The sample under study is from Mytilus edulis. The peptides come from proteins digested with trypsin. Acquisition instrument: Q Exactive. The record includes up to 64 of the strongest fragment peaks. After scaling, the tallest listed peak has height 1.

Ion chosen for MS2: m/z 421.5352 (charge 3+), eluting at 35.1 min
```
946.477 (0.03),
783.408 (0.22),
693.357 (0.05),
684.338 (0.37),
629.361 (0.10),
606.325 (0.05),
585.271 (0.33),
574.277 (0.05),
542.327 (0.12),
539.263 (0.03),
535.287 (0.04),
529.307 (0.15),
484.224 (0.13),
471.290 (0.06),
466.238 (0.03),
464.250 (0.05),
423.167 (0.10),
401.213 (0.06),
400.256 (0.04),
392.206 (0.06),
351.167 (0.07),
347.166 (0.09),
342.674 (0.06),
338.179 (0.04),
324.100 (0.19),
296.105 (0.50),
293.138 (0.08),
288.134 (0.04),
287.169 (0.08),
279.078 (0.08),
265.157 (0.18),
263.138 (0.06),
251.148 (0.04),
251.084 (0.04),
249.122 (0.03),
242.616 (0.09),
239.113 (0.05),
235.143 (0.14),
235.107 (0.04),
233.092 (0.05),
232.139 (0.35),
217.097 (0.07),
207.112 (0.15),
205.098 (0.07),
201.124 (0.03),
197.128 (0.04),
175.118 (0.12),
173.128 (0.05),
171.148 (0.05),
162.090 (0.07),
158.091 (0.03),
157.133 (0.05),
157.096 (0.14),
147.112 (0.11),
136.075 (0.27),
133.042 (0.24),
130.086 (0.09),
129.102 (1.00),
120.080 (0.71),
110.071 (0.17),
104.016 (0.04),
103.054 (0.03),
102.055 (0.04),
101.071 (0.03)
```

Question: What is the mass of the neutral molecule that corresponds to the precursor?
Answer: Neutral mass: 1261.584 Da; formula: (m/z − 1.00728) × 3.

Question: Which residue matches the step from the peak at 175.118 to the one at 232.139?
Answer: With a residue mass of 57.021, glycine (G) matches the gap of 57.021.

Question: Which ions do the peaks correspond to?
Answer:
129.10 a2
296.11 internal-C[Carbamidomethyl]Y-CO
684.34 y6
232.14 y2
585.27 y5
136.08 imm Y
133.04 imm C(cam)
783.41 y7
324.10 internal-C[Carbamidomethyl]Y
110.07 imm H
157.10 b2
235.14 internal-YV-CO
484.22 y4
175.12 y1
423.17 internal-VC[Carbamidomethyl]Y
347.17 y3
242.62 y4^2
293.14 y5^2
263.14 internal-YV
342.67 y6^2
392.21 y7^2
239.11 internal-TH
173.13 internal-VT-CO
338.18 internal-VTH
158.09 y1-NH3
201.12 internal-VT
946.48 y8

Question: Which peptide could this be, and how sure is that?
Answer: {"GVC[Carbamidomethyl]YVVTHDGR": "very strong, 99%"}

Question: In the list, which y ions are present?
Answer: y1, y2, y3, y4, y5, y6, y7 and y8.

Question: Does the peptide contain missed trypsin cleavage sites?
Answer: No missed sites.